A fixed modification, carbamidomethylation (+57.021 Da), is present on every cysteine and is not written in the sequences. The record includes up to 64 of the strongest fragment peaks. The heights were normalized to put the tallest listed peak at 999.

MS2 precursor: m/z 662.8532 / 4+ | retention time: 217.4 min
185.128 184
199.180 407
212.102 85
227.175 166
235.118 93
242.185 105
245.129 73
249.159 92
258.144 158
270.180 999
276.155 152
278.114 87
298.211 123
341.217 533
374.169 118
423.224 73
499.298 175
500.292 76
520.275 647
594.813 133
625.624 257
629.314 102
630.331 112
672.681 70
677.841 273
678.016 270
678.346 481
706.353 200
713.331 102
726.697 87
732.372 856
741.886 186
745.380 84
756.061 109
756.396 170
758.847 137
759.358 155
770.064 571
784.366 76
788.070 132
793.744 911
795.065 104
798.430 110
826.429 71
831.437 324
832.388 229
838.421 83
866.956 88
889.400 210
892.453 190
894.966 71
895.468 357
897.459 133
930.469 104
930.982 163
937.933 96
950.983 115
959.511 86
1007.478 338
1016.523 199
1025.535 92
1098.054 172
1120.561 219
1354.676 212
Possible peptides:
  [+43.0058]-LLALYNQGHIKPHIDSVWPFEK	confident
Mods: carbamylation on the N-terminus | Theoretical neutral mass: 2647.3911 Da | Explained intensity: 70% | Source protein: Synaptic vesicle membrane protein VAT-1 homolog (VAT1, Q99536) | Neutral mass: 2647.384 Da | Order not fixed by the main ion series: N6-Q7, S16-V17, E21-K22
Assignments:
int LA 185.13
int PH 235.12
a2 242.19
int PF 245.13
y2-H2O 258.14
b2 270.18
y2 276.16
int YN 278.11
int LAL 298.21
b3 341.22
int PFE 374.17
y3 423.22
y4 520.28
y10 2+ 629.31
y11 2+ 677.84
y17 3+ 678.02
y17 3+ iso1 678.35
y5 706.35
y18 3+ 732.37
y12 2+ 741.89
y19 3+ 770.06
y20 3+ 793.74
y13 2+ 798.43
y21 3+ 831.44
y14 2+ 866.96
y7 892.45
y15 2+ 895.47
y16-NH3 2+ 950.98
y8 1007.48
y17 2+ 1016.52
y18 2+ 1098.05
y9 1120.56
y11 1354.68

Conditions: Material from Homo sapiens was analysed. Sample details: material: glioblastoma cell line cells. The fragments were produced by HCD.